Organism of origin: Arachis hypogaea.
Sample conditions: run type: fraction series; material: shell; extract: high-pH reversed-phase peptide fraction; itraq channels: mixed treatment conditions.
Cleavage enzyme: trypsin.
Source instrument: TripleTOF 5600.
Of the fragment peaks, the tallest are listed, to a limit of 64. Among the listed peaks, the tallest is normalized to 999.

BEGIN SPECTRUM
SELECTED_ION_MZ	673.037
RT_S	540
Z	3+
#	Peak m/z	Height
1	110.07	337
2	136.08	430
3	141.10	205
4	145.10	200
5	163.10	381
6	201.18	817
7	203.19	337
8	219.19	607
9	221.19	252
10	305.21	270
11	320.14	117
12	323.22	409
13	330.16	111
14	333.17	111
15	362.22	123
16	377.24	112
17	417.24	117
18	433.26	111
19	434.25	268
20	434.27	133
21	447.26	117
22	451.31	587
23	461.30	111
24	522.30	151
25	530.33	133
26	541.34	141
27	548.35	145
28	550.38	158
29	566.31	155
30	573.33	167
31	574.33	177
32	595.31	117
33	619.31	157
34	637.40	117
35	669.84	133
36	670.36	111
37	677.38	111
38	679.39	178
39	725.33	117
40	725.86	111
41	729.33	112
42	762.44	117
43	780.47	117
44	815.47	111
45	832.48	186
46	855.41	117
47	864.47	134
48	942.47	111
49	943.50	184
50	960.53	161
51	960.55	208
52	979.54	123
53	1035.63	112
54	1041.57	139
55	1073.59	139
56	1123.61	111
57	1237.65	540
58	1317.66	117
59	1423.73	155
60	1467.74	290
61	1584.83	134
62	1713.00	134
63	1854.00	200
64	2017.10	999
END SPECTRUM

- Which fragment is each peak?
  451.31 y1 +K(itraq8) | 550.38 y2 +V | 780.47 y4 +TE | 434.25 b1 +(itraq8)-E | 832.48 b4 +RIE | 960.53 b5 +Q | 1123.61 b6 +Y | 1237.65 b7 +N | 669.84 b8++ +T | 1467.74 b9 +E | 573.33 b2-NH3 | 815.47 b4-NH3 | 943.50 b5-NH3 | 725.86 b9-NH3++ | 2017.10 precursor | 136.08 imm(Y) | 305.21 tag ion

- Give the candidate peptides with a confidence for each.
  (itraq8)-ERIEQYNTEVK(itraq8) (high)

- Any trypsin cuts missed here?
  Number missed: 1, directly after R2.

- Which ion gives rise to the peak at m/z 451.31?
  m/z 451.31, ion y1, the last residue (K), charge 1+.